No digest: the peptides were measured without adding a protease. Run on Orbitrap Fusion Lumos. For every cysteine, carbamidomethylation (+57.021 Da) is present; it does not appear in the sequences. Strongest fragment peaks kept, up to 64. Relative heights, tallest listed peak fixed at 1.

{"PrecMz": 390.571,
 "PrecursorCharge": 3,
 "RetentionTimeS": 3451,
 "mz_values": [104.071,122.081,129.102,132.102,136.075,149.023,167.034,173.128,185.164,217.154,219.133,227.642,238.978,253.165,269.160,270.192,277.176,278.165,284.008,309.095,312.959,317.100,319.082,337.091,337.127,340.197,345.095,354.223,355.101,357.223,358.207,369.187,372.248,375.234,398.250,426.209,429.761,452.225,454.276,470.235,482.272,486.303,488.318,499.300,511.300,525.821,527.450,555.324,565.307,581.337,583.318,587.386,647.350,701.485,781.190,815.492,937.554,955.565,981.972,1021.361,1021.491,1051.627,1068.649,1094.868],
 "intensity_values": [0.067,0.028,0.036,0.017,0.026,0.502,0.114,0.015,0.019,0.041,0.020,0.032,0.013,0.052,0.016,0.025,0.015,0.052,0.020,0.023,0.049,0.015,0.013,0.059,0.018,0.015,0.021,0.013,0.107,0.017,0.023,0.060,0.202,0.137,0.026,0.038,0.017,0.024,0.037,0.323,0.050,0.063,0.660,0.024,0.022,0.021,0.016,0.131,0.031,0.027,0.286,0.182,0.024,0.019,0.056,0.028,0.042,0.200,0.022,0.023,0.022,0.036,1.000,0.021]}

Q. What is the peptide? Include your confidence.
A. TPRDLVLRSL (high)

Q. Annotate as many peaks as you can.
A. y1+ 132.102, y2+ 219.133, y3+ 375.234, y4+ 488.318, y5+ 587.386, y7+ 815.492, y8++ 486.303, y9+ 1068.649, b4+ 470.235, b5+ 583.318, y3-H2O+ 357.223, y3-NH3+ 358.207, y9-NH3+ 1051.627, y9-H2O++ 525.821, b4-H2O+ 452.225, b5-H2O+ 565.307, a5+ 555.324, internal LR 270.192, internal PRD 369.187, internal PRDL 482.272, internal PRDLV 581.337

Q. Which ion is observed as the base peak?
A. What appears at m/z 1068.649 is y9+, namely the last 9 residues (PRDLVLRSL), charge 1+.